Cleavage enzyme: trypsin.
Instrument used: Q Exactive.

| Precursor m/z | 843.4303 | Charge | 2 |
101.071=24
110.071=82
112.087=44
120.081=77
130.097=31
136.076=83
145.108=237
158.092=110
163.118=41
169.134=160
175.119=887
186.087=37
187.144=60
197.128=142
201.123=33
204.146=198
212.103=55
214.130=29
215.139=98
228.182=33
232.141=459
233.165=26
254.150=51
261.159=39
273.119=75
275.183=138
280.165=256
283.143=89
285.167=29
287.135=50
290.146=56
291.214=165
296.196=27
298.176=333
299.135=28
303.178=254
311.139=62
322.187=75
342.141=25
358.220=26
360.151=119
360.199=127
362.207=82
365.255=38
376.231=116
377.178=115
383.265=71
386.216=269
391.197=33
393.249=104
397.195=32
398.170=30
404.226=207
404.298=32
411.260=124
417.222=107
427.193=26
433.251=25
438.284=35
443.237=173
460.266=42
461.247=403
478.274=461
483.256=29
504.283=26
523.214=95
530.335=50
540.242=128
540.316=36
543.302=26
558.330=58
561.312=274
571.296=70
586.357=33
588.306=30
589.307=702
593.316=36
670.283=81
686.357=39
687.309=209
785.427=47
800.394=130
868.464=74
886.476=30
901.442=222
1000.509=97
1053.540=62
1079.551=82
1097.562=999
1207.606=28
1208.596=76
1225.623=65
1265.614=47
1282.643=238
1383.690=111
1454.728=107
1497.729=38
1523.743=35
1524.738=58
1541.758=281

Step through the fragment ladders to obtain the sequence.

At charge 2+, a precursor m/z of 843.4303 gives a neutral mass of 1684.846 Da.

y series, reading in from the C-terminus, initial value water plus a proton (19.018):
y1 175.119: +156.101 = R
y2 290.146: +115.027 = D
y3 377.178: +87.032 = S
y4 540.242: +163.064 = Y
y5 687.309: +147.067 = F
y6 800.394: +113.085 = L/I
y7 901.442: +101.048 = T
y8 1000.509: +99.067 = V
y9 1097.562: +97.053 = P
y10 1225.623: +128.061 = Q
y11 1282.643: +57.020 = G
y12 1383.690: +101.047 = T
y13 1454.728: +71.038 = A
Remaining mass between the last y ion and MH+: 231.13 = S with the terminal +144.10

b series, N-terminal residue first, counted from a proton (1.007):
b1 232.141: +231.134 = S with the terminal +144.10
b2 303.178: +71.037 = A
b3 404.226: +101.048 = T
b4 461.247: +57.021 = G
b5 589.307: +128.060 = Q
b6 686.357: +97.050 = P
b7 785.427: +99.070 = V
b8 886.476: +101.049 = T

The spectrum matches (itraq4)-SATGQPVTIFYSDR, whose calculated mass is 1684.854 Da. The mass differences alone cannot distinguish L from I.

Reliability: confident
Annotated peaks: 1097.562 (y9), 175.119 (y1), 589.307 (b5), 232.141 (b1), 461.247 (b4), 298.176 (int PVT), 561.312 (a5), 386.216 (b3-H2O), 280.165 (int PVT-H2O), 303.178 (b2), 1282.643 (y11), 145.108 (cleaved tag), 901.442 (y7), 687.309 (y5), 404.226 (b3), 204.146 (a1), 443.237 (b4-H2O), 169.134 (int PV-CO), 197.128 (int PV), 275.183 (a2), 800.394 (y6), 540.242 (y4), 411.260 (int PVTI), 360.151 (y3-NH3), 376.231 (a3), 377.178 (y3), 1383.690 (y12), 158.092 (y1-NH3), 1454.728 (y13), 215.139 (int TI), 1000.509 (y8), 523.214 (y4-NH3), 283.143 (int FY-CO), 136.076 (imm Y), 1079.551 (y9-H2O), 362.207 (int TIF), 670.283 (y5-NH3), 120.081 (imm F), 1208.596 (y10-NH3), 273.119 (y2-NH3), 868.464 (b8-H2O), 571.296 (b5-H2O), 1225.623 (y10), 311.139 (int FY), 187.144 (int TI-CO), 558.330 (int PVTIF), 290.146 (y2), 287.135 (int TGQ), 1265.614 (y11-NH3), 785.427 (b7), 112.087 (imm R-NH3), 686.357 (b6), 261.159 (int IF), 186.087 (int GQ), 201.123 (int VT), 398.170 (int FYS), 886.476 (b8), 285.167 (b2-H2O), 1207.606 (y10-H2O), 233.165 (int IF-CO), 433.251 (a4), 101.071 (imm Q)